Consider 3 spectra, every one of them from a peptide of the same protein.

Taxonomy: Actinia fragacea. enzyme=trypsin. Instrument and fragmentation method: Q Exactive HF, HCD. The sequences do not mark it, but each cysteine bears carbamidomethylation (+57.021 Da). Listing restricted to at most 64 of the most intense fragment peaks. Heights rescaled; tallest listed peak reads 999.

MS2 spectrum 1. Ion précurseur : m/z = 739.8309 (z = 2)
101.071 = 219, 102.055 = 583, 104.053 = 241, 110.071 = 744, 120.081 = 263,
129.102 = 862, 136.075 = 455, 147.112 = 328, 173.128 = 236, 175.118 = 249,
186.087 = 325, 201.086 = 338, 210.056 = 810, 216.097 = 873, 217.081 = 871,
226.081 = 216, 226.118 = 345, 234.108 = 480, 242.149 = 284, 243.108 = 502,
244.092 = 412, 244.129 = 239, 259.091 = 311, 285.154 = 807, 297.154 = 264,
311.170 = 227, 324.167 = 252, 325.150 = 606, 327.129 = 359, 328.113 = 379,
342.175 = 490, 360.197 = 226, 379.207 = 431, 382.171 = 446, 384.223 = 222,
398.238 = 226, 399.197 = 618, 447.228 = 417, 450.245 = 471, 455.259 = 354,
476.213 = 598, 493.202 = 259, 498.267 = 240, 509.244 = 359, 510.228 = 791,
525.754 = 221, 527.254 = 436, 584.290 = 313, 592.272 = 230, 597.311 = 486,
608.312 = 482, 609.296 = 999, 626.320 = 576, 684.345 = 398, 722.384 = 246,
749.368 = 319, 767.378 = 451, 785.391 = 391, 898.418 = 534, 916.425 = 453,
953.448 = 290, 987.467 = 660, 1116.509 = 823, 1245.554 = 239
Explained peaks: y_1-18 = 102.055 | M immonium = 104.053 | H immonium = 110.071 | F immonium = 120.081 | y_2-18 = 216.097 | y_2-17 = 217.081 | y_2 = 234.108 | b_3 = 242.149 | b_4 = 379.207 | b_5 = 450.245 | b_6 = 597.311 | b_7 = 684.345 | b_8-18 = 767.378 | b_8 = 785.391 | b_9-18 = 898.418 | b_9 = 916.425 | b_10 = 987.467 | b_11 = 1116.509 | b_12 = 1245.554
Suggested sequence: AVAHAFSTMAEENT
Confidence: 0.99

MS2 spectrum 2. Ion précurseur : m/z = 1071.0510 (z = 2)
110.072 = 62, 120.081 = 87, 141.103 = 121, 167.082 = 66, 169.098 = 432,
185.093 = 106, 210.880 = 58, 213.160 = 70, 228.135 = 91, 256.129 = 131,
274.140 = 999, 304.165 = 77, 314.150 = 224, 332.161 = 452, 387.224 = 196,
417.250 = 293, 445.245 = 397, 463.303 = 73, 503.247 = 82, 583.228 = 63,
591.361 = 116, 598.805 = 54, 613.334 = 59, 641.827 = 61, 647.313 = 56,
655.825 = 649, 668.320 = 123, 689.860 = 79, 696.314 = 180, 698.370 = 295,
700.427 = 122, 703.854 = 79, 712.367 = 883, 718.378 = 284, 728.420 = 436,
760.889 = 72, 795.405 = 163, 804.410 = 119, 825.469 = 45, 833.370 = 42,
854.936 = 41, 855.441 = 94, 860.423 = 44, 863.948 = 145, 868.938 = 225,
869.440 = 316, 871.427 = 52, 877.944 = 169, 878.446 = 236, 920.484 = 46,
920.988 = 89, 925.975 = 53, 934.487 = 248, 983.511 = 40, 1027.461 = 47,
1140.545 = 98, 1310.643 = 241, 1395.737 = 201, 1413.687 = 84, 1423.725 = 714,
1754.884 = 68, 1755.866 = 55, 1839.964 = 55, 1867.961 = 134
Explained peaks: H immonium = 110.072 | F immonium = 120.081 | internal PA-28 = 141.103 | internal PS-18 = 167.082 | internal PA = 169.098 | internal PS = 185.093 | b_2 = 213.160 | internal NI = 228.135 | y_3-18 = 256.129 | y_3 = 274.140 | internal PSF-18 = 314.150 | internal PSF = 332.161 | y_4 = 387.224 | internal IPSF = 445.245 | b_4 = 463.303 | internal PPCNN = 583.228 | b_5 = 591.361 | b_10(2+) = 598.805 | internal PSFLPA = 613.334 | b_11-17(2+) = 647.313 | b_11(2+) = 655.825 | internal PPCNNI = 696.314 | a_6 = 700.427 | b_12-17(2+) = 703.854 | b_12(2+) = 712.367 | y_7 = 718.378 | b_6 = 728.420 | b_13(2+) = 760.889 | b_14-18(2+) = 795.405 | b_14(2+) = 804.410 | b_7 = 825.469 | b_15-18(2+) = 868.938 | b_15-18(2+) M+1 = 869.440 | b_15(2+) = 877.944 | b_15(2+) M+1 = 878.446 | b_16-17(2+) = 925.975 | b_16(2+) = 934.487 | b_11 = 1310.643 | a_12 = 1395.737 | y_13 = 1413.687 | b_12 = 1423.725 | b_15 = 1754.884 | a_16 = 1839.964 | b_16 = 1867.961
Suggested sequence: VILHQHPPCNNIPSFLPAS
Confidence: 0.99

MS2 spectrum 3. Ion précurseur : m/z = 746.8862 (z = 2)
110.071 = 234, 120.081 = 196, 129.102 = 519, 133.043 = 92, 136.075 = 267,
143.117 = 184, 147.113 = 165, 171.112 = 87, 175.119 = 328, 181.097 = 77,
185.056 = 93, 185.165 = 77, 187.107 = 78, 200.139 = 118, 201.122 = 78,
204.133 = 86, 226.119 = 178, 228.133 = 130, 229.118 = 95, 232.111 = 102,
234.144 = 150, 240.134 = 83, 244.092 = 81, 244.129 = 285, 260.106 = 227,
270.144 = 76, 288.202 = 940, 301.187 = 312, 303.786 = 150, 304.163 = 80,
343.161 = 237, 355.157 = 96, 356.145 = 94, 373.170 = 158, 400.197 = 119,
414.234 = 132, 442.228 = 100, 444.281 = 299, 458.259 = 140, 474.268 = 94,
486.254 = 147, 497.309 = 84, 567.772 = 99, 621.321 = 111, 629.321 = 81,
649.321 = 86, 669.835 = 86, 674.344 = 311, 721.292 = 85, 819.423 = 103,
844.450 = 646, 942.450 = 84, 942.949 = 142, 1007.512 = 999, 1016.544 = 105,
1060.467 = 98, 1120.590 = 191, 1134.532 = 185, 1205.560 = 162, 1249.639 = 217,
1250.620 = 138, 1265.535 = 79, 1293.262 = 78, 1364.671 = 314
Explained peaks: Y immonium = 136.075 | internal GI-28 = 143.117 | internal GI = 171.112 | y_1 = 175.119 | internal DL-28 = 201.122 | b_2-18 = 226.119 | internal DL = 229.118 | b_2 = 244.129 | y_2 = 288.202 | b_3-18 = 355.157 | b_3-17 = 356.145 | b_3 = 373.170 | a_4 = 458.259 | y_4 = 474.268 | b_4 = 486.254 | a_5 = 621.321 | b_5 = 649.321 | y_6 = 674.344 | b_7 = 819.423 | y_8 = 844.450 | y_9 = 1007.512 | y_10 = 1120.590 | b_11 = 1205.560 | y_11 = 1249.639 | y_12 = 1364.671
Suggested sequence: KDEIYGIAEADLR
Confidence: 0.99

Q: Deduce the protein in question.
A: Failed axon connections homolog (LOC116292858, A0A6P8HM51, Actinia tenebrosa).

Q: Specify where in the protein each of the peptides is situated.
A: VILHQHPPCNNIPSFLPAS (66-84), AVAHAFSTMAEENT (151-164), KDEIYGIAEADLR (217-229).

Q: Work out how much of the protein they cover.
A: 11% coverage, from 46 of 402 residues.